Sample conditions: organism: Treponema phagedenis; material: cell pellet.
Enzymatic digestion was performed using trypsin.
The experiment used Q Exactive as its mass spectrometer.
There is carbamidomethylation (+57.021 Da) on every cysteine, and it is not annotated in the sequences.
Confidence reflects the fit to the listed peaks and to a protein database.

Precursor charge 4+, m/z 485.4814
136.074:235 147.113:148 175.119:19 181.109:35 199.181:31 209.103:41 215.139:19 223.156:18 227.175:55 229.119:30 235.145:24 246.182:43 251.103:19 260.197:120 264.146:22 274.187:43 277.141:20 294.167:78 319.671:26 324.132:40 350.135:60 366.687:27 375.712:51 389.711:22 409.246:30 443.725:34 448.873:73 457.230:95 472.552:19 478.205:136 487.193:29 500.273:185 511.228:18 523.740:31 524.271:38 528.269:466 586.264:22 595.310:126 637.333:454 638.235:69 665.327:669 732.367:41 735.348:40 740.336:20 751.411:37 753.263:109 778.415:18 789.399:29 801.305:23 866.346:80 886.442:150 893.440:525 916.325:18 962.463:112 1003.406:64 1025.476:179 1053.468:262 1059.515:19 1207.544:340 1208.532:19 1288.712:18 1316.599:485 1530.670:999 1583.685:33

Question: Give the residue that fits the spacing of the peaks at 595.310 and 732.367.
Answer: The step is 137.057; histidine (H) has residue mass 137.059 and matches it.

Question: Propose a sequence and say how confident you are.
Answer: RHYAHIDCPGHADYVK
Conf.: 99%
Also possible: none found

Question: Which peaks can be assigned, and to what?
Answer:
- y1, 147.113
- y2, 246.182
- y3, 409.246
- y4, 524.271
- y5, 595.310
- y6, 732.367
- y6^2+, 366.687
- y8, 886.442
- y8^2+, 443.725
- y9^2+, 523.740
- b2, 294.167
- b3, 457.230
- b3^2+, 229.119
- b4, 528.269
- b5, 665.327
- b6, 778.415
- b6^2+, 389.711
- b7, 893.440
- b8, 1053.468
- b10, 1207.544
- b11^3+, 448.873
- b12^3+, 472.552
- b13, 1530.670
- b2-17, 277.141
- a4, 500.273
- a5, 637.333
- a8, 1025.476
- internal AH-28, 181.109
- internal AH, 209.103
- internal HAD, 324.132
- internal ADY, 350.135
- internal PGHAD, 478.205
- internal HADY, 487.193
- imm(Y), 136.074

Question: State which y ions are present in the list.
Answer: y1, y2, y3, y4, y5, y6, y8 and y9.